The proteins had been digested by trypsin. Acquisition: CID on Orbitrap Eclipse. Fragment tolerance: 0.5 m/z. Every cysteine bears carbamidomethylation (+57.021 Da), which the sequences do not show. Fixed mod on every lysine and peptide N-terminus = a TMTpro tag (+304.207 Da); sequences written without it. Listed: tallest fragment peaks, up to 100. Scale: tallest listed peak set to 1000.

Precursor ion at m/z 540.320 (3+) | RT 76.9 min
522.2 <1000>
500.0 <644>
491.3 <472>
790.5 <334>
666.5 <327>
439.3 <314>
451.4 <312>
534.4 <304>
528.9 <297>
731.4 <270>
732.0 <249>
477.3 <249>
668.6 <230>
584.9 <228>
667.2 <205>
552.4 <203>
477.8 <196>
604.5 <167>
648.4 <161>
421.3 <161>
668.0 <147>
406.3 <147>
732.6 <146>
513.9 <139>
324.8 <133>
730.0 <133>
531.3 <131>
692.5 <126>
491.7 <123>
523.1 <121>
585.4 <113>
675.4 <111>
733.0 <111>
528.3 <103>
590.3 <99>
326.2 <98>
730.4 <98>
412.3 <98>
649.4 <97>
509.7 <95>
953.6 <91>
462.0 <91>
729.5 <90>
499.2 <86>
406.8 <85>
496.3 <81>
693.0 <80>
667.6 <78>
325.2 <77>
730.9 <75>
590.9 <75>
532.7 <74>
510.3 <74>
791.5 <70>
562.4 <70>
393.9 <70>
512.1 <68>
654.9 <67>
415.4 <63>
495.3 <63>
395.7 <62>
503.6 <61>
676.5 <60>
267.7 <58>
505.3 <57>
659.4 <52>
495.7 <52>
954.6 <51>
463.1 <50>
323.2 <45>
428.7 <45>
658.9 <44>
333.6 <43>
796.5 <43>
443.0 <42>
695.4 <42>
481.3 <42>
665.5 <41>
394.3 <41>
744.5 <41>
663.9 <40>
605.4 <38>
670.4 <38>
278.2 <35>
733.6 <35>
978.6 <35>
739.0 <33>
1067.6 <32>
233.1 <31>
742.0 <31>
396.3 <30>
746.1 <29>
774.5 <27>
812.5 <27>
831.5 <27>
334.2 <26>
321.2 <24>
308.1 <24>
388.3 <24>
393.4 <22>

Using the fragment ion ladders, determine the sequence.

Precursor neutral mass is 1617.938 Da (m/z 540.320, charge state 3+).

Beginning at water plus a proton (19.018), read the y ions from the C-terminus:
y1 451.4: +432.4 = K(+304.21)
y2 552.4: +101.0 = T
y3 666.5: +114.1 = N
Difference between MH+ and the last y ion: 952.4 = a stretch that the mass alone does not identify

b ladder as read from the N-terminus, with a proton (1.007) as the base:
b2 505.3: +504.3 = a gap that may be A + E, or L/I + S, or T + V, after taking off the terminal +304.21 (this step gives no order)
b3 604.5: +99.2 = V
b4 790.5: +186.0 = W
b5 953.6: +163.1 = Y
b6 1067.6: +114.0 = N
The last b ion falls 533.3 short of MH+ minus water, which corresponds to a gap that may be K(+304.21) + T (this step gives no order)

The steps fix <504.3>VWYNTK, where a mass stands for residues that they leave open.

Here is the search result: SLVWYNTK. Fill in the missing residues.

Gap 504.3 -> [+304.2071]-SL (504.323)
Whole peptide: calculated 1617.938 Da, measured 1617.938.

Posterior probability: 99%
Annotation:
| m/z | ion |
|---|---|
| 415.4 | y4 2+ |
| 451.4 | y1 |
| 505.3 | b2 |
| 552.4 | y2 |
| 584.9 | b7 2+ |
| 604.5 | b3 |
| 648.4 | y3-H2O |
| 666.5 | y3 |
| 790.5 | b4 |
| 791.5 | b4 iso1 |
| 953.6 | b5 |
| 954.6 | b5 iso1 |
| 1067.6 | b6 |